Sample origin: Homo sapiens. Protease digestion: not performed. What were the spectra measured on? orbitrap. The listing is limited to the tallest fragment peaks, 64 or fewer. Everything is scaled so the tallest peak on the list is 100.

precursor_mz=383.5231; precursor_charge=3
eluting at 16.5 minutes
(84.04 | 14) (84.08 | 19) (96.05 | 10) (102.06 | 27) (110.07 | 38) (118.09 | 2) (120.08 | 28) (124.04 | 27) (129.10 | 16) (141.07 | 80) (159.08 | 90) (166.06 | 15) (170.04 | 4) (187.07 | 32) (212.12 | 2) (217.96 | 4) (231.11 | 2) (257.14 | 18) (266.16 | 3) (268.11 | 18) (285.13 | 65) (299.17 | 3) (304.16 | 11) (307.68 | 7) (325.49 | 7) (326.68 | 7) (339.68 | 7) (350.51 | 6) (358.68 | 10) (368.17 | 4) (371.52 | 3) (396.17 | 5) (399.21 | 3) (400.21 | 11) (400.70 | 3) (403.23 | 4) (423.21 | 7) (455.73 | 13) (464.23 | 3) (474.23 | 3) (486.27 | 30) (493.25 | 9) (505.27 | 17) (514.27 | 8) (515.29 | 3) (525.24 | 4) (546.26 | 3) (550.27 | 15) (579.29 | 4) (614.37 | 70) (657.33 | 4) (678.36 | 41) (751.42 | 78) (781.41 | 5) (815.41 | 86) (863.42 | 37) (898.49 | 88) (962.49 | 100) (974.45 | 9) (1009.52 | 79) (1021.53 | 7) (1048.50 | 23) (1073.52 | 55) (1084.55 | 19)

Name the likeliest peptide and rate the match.
GEFHKM[Oxidation]REV
Conf.: high
Runners-up: none

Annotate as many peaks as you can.
84.04 = imm(E-H2O); 84.08 = imm(K-NH3); 102.06 = imm(E); 110.07 = imm(H); 118.09 = y(1); 120.08 = imm(F); 159.08 = a(2); 187.07 = b(2); 307.68 = y(5)-CH4SO^2+; 339.68 = y(5)^2+; 399.21 = y(6)-H2O^2+; 403.23 = y(3); 486.27 = y(4)-CH4SO; 514.27 = y(8)-CH4SO^2+; 546.26 = y(8)^2+; 550.27 = y(4); 614.37 = y(5)-CH4SO; 678.36 = y(5); 751.42 = y(6)-CH4SO; 815.41 = y(6); 898.49 = y(7)-CH4SO; 962.49 = y(7); 1073.52 = y(8)-H2O

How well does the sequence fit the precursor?
Theoretical m/z 383.5221; mass error +2.6 ppm.

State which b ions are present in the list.
b2.

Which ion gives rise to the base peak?
At m/z 962.49 the ion is y(7), which denotes the last 7 residues (FHKMREV), charge 1+.